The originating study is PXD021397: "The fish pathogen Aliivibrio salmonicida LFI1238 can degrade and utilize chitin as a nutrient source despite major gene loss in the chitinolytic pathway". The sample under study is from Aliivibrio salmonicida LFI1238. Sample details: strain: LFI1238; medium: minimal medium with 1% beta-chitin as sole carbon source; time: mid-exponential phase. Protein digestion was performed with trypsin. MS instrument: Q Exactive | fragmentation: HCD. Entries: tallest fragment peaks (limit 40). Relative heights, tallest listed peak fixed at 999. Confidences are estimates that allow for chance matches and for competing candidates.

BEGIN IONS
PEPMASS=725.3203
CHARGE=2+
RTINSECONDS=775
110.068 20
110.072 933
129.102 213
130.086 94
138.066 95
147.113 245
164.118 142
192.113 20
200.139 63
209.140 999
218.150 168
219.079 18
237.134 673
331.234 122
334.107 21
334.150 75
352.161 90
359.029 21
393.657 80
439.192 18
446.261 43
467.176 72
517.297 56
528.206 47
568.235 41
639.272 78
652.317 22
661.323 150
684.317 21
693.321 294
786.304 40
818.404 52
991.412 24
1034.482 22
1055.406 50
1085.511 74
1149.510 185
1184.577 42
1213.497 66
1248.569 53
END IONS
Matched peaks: 147.113 (y_1 +K) | 218.150 (y_2 +A) | 331.234 (y_3 +L) | 446.261 (y_4 +D) | 517.297 (y_5 +A) | 1213.497 (y_11) | 237.134 (b_2 +HV) | 352.161 (b_3 +D) | 439.192 (b_4 +S) | 568.235 (b_5 +E) | 639.272 (b_6 +A) | 786.304 (b_7 +M[Oxidation]) | 393.657 (b_7++) | 467.176 (b_8++ +M[Oxidation]) | 129.102 (y_1-H2O) | 130.086 (y_1-NH3) | 200.139 (y_2-H2O) | 818.404 (y_8-CH4SO) | 1034.482 (y_10-CH4SO) | 1149.510 (y_11-CH4SO) | 1248.569 (y_12-CH4SO) | 334.150 (b_3-H2O) | 1055.406 (b_10-CH4SO) | 209.140 (a_2) | 693.321 (precursor-CH4SO++) | 219.079 (internal AM[Oxidation]) | 334.107 (internal M[Oxidation]AD) | 110.072 (H immonium)
Candidates, best first:
* HVDSEAM[Oxidation]M[Oxidation]ADLAK | confident, 99%
Modifications: oxidation on M7 and oxidation on M8 | Molecular formula: C58H96N16O23S2 | Monoisotopic mass: 1448.6276 Da | Matched intensity: 88% | Cleavages seen: 11 of 12 | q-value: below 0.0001